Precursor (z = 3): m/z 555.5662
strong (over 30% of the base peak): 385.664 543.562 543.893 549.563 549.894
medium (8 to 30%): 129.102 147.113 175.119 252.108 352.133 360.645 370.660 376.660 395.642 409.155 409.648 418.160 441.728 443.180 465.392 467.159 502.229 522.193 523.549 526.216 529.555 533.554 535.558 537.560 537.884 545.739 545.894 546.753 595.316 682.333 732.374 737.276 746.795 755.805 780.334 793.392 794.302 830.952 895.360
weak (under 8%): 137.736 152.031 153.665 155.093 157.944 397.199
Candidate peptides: {"HNERQDDHGYISR with a calcium ion in place of two protons (+37.947 Da) (unlocalised)": 0.90}
Species: Mus musculus
Fragment annotation: 175.119 -> y1 | 252.108 -> b2 | 352.133 -> b5++ | 409.648 -> b6++ | 467.159 -> b7++ | 545.739 -> y9++ | 549.563 -> precursor-H2O+++ | 549.894 -> precursor-NH3+++ | 595.316 -> y5 | 732.374 -> y6 | 737.276 -> b12-NH3++ | 755.805 -> y12-NH3++

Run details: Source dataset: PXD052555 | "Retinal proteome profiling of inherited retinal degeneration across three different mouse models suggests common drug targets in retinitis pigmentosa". Sampled organism(s): Mus musculus. Retinal proteomes of inherited retinal degeneration mouse models were compared with age- and sex-matched wild-type mice to find shared disease pathways and possible drug targets in retinitis pigmentosa. This set holds the rd10 cohort reared in darkness to postnatal day 28, then moved to cyclic light and sampled at postnatal day 38, with 6 rd10 and 6 wild-type retinas analysed by data-dependent acquisition. Sample conditions: material: retina; genotype: Pde6b rd10 homozygous; health: retinitis pigmentosa model; time: postnatal day 38; setting: dark rearing to postnatal day 28, then cyclic light rearing for 9 days; sex: female. Cleavage enzyme: trypsin. Fragmentation by HCD; spectra measured on Q Exactive.